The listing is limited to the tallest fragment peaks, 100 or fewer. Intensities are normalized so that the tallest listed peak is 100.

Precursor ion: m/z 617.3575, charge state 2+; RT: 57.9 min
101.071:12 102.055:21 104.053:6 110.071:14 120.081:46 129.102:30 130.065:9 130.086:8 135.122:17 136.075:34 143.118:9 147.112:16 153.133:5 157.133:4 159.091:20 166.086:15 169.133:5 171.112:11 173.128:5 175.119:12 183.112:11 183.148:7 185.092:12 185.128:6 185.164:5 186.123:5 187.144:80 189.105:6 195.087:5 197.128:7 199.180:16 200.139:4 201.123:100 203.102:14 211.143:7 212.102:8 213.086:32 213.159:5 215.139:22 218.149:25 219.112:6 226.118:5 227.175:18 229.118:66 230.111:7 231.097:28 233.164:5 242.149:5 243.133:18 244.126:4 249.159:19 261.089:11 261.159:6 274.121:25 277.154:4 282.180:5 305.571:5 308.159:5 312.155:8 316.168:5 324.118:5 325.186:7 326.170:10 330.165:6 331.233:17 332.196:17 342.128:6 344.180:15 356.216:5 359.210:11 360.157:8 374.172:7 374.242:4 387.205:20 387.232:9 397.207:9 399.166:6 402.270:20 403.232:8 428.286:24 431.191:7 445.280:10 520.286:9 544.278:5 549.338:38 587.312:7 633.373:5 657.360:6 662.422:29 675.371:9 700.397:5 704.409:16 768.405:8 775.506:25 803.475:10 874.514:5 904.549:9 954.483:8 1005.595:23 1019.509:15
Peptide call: VETELIFALAK
Chance of being right: 99%
Other contenders: none in contention
Modifications: none; Molecular formula: C58H96N12O17; Monoisotopic mass: 1232.7016 Da; Error: -1.0 ppm
Identified fragments: 102.055 = Imm-E, 120.081 = Imm-F, 129.102 = y1-H2O, 130.086 = y1-NH3, 147.112 = y1, 200.139 = y2-H2O, 201.123 = a2, 218.149 = y2, 229.118 = b2, 312.155 = b3-H2O, 326.170 = int(TEL-H2O), 330.165 = b3, 331.233 = y3, 332.196 = int(IFA), 344.180 = int(TEL), 356.216 = int(ELI), 374.242 = int(LIF), 402.270 = y4, 403.232 = int(FALA), 445.280 = int(LIFA), 549.338 = y5, 662.422 = y6, 775.506 = y7, 904.549 = y8, 1005.595 = y9

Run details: Source species: Mus musculus. Conditions of this sample: treatment: pulsed SILAC heavy lysine diet. The protein sample was treated with trypsin for digestion. Fragmented by HCD.